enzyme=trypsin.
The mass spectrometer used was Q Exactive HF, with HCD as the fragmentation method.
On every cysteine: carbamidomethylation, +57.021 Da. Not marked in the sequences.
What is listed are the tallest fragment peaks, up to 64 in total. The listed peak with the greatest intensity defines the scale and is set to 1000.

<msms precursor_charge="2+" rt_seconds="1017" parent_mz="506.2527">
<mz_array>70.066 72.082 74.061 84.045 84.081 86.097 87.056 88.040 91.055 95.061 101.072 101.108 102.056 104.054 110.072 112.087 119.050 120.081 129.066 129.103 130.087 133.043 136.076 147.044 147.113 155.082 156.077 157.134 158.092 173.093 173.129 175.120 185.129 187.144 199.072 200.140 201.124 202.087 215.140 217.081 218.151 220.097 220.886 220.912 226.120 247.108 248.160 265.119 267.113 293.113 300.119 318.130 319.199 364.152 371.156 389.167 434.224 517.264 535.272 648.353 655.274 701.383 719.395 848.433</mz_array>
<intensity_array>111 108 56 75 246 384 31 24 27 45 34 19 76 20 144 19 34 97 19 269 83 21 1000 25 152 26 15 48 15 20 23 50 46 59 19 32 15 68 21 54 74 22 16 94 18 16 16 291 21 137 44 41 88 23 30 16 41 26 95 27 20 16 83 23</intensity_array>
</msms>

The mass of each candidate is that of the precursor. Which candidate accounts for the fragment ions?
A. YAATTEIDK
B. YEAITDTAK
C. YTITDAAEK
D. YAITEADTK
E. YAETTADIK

B (YEAITDTAK). b and y ions matched in the spectrum: 2 for A, 10 for B, 3 for C, 4 for D and 4 for E.

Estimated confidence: 99%
Labelled peaks: 136.076 -> imm(Y), 86.097 -> imm(L/I), 265.119 -> a2, 129.103 -> y1-H2O, 84.081 -> imm(K-NH3), 147.113 -> y1, 293.113 -> b2, 535.272 -> y5, 319.199 -> y3, 719.395 -> y7, 130.087 -> y1-NH3, 102.056 -> imm(E), 84.045 -> imm(E-H2O), 218.151 -> y2, 187.144 -> int(IT-CO), 74.061 -> imm(T), 217.081 -> int(TD), 157.134 -> int(AI-CO), 185.129 -> int(AI), 300.119 -> int(TDT-H2O), 434.224 -> y4, 318.130 -> int(TDT), 200.140 -> y2-H2O, 648.353 -> y6, 155.082 -> int(TA-H2O), 517.264 -> y5-H2O, 88.040 -> imm(D), 364.152 -> b3, 848.433 -> y8, 215.140 -> int(IT), 173.093 -> int(TA), 199.072 -> int(TD-H2O), 101.108 -> imm(K), 389.167 -> int(TDTA), 701.383 -> y7-H2O, 201.124 -> y2-NH3